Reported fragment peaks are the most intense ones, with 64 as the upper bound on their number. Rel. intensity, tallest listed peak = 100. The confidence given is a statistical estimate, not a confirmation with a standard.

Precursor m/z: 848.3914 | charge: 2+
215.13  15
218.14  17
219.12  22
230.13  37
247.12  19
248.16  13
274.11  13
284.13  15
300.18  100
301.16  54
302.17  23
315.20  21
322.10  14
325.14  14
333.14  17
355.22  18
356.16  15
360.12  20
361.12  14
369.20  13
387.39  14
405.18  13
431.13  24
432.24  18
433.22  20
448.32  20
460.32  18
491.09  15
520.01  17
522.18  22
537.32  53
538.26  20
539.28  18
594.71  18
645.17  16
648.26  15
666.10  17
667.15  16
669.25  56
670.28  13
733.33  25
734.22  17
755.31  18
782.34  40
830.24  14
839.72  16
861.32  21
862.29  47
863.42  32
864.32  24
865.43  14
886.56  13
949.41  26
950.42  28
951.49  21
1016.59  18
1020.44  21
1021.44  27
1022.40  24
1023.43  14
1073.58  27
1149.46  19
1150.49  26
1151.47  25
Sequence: DNYDDGPHLFTVFR, almost certain
Modified residues: none | Molecular formula: C77H106N20O24 | Calculated mass: 1694.7689 Da | Precursor error: -0.4 ppm | Matched intensity: 23% | Bond coverage: 9 of 13 | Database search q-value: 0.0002 | Protein match: SPbeta prophage-derived uncharacterized protein YopA (yopA, O31937) | Residues: 359-372 | Protein's organism: Bacillus subtilis | Observed mass: 1694.768 Da
Assigned peaks:
* 669.25 = y5
* 537.32 = y9++
* 782.34 = y6
* 230.13 = b2
* 1073.58 = y9
* 522.18 = y4
* 1016.59 = y8
* 460.32 = y7++
* 594.71 = y10++
* 491.09 = b4-NH3
* 322.10 = y2
* 670.28 = y5 isotope

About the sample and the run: Organism of origin: Bacillus subtilis subsp. subtilis NCIB 3610 = ATCC 6051 = DSM 10. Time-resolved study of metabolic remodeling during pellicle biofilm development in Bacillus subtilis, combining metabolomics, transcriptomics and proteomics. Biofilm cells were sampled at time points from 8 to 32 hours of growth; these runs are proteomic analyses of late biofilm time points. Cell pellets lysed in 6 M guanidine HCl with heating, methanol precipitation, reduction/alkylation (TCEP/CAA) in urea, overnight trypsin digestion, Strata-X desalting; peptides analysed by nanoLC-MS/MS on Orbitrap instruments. Conditions of this sample: strain: NCIB 3610; material: pellicle biofilm cells; time: 32 h. The digest was prepared with trypsin. The experiment used HCD for fragmentation. The fragment scans are low resolution (about ±0.5 m/z).